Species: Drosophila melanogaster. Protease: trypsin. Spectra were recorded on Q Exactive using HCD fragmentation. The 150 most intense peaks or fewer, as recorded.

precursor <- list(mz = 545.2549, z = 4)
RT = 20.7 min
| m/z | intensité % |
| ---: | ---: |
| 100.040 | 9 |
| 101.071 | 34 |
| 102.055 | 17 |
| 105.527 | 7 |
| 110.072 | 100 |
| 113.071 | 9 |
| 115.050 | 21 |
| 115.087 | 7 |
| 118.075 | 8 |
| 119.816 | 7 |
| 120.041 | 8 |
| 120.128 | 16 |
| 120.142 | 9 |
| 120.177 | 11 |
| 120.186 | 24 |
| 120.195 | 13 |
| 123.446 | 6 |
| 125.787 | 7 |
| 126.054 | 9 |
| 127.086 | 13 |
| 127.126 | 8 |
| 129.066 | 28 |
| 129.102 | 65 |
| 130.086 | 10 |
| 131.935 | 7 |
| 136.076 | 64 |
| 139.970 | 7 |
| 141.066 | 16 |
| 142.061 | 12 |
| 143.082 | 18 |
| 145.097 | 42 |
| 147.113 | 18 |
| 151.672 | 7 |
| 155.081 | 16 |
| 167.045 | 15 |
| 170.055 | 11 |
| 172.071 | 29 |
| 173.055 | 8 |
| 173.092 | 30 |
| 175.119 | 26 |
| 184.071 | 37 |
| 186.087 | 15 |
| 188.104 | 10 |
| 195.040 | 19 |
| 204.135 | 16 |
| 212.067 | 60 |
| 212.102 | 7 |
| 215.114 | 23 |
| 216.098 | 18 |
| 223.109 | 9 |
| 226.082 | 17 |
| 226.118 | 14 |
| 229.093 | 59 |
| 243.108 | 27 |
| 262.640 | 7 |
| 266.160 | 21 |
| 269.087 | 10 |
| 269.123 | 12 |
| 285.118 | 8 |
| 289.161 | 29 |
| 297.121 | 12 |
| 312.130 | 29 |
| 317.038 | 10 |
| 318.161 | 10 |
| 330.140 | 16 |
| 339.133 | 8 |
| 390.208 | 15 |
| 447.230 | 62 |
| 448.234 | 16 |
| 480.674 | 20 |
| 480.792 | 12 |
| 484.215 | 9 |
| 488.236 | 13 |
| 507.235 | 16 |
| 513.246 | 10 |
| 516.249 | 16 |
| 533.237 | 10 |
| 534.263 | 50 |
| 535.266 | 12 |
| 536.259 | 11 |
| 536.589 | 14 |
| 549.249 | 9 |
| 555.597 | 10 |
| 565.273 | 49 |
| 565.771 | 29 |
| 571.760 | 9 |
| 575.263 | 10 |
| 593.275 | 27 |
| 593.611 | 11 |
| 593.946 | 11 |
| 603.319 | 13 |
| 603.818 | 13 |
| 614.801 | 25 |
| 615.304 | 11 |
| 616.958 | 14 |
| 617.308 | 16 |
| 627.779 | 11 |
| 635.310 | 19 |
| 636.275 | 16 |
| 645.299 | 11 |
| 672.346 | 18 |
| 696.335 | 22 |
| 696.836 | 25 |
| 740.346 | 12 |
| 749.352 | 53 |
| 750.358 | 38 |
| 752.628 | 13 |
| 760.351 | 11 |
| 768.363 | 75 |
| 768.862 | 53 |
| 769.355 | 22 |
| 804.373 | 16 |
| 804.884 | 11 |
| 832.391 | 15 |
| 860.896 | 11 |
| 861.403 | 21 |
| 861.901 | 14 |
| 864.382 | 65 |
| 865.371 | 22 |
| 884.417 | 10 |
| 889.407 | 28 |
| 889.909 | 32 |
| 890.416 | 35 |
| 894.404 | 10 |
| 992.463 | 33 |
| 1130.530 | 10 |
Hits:
  NNTAGGGAGSYVHKN[Deamidated]NTSGTGGR, 95%
PTMs: deamidation on N15 | Elemental formula: C86H136N32O35 | Calculated monoisotopic mass: 2176.9846 Da | Share of listed intensity explained: 64% | Cleavages seen: 19 of 22 | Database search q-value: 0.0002 | From protein: RE24907p (Saf-B, Q8IGV1) | Residues: 812-834 | Taxon: Drosophila melanogaster | Order not fixed by the main ion series: G9-S10
Assignments: 175.119 is y1, 289.161 is y3, 390.208 is y4, 447.230 is y5, 534.263 is y6, 635.310 is y7, 318.161 is y7^2+, 749.352 is y8, 864.382 is y9, 992.463 is y10, 565.273 is y11^2+, 614.801 is y12^2+, 696.335 is y13^2+, 768.363 is y15^2+, 536.259 is y16^3+, 832.391 is y17^2+, 860.896 is y18^2+, 889.407 is y19^2+, 593.275 is y19^3+, 616.958 is y20^3+, 229.093 is b2, 330.140 is b3, 215.114 is y2-NH3, 516.249 is y6-H2O, 617.308 is y7-H2O, 212.067 is b2-NH3, 312.130 is b3-H2O, 101.071 is int AG-CO, 115.050 is int GG, 129.066 is int AG, 145.097 is int TA-CO, 155.081 is int TA-H2O, 172.071 is int GGG, 173.092 is int TA, 186.087 is int AGG, 188.104 is int NT-CO, 216.098 is int NT, 243.108 is int AGGG, 266.160 is int HK, 110.072 is Imm-H, 136.076 is Imm-Y, 448.234 is y5 isotope, 535.266 is y6 isotope, 536.589 is y16^3+ isotope, 565.771 is y11^2+ isotope, 593.611 is y19^3+ isotope, 593.946 is y19^3+ 2nd isotope, 615.304 is y12^2+ isotope, 696.836 is y13^2+ isotope, 750.358 is y8 isotope, 768.862 is y15^2+ isotope, 861.403 is y18^2+ isotope, 861.901 is y18^2+ 2nd isotope, 889.909 is y19^2+ isotope, 890.416 is y19^2+ 2nd isotope